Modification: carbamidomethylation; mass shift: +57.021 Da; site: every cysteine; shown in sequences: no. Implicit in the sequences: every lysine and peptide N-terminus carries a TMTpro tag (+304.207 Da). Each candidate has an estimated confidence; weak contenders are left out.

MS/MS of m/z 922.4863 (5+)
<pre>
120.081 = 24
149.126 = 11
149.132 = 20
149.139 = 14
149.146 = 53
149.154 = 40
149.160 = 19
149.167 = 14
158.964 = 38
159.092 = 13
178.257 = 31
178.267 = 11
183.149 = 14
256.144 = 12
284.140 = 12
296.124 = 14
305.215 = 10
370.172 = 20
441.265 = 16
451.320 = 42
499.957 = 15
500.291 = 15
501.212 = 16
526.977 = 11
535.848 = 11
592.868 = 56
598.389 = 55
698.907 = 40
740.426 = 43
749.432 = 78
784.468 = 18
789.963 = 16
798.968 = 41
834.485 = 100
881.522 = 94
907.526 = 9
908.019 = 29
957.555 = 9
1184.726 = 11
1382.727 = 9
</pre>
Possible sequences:
* KIGYNPDTVAFVPISGWNGDNMLEPSANMPWFK (confidence 0.90)
PTMs: only the fixed ones
Intensity explained: 69%
Bond coverage: 12 of 32
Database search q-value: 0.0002
From protein: Elongation factor 1-alpha 1 (Eef1a1, P10126)
Protein's organism: Mus musculus
Measured neutral mass: 4607.395 Da
Assigned peaks:
120.08: F immonium
159.09: W immonium
256.14: internal PW-CO
284.14: internal PW
305.22: whole tag
370.17: internal PSAN
441.27: y4^2
451.32: y1
501.21: internal PSANM
535.85: b4^2
592.87: b5^2
598.39: y2
698.91: b7^2
740.43: b8-H2O^2
749.43: b8^2
784.47: y3
789.96: b9-H2O^2
798.97: b9^2
834.49: b10^2
881.52: y4
908.02: b11^2
957.56: b12^2
1184.73: b5

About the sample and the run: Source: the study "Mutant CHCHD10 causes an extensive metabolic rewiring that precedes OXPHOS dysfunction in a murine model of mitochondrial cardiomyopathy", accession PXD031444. Species sampled: Mus musculus. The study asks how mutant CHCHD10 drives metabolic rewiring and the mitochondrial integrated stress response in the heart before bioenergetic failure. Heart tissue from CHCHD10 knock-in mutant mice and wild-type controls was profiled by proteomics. Conditions of this sample: material: heart. The enzyme used for digestion was trypsin. Tandem mass spectra were obtained on Orbitrap Fusion Lumos by means of HCD fragmentation.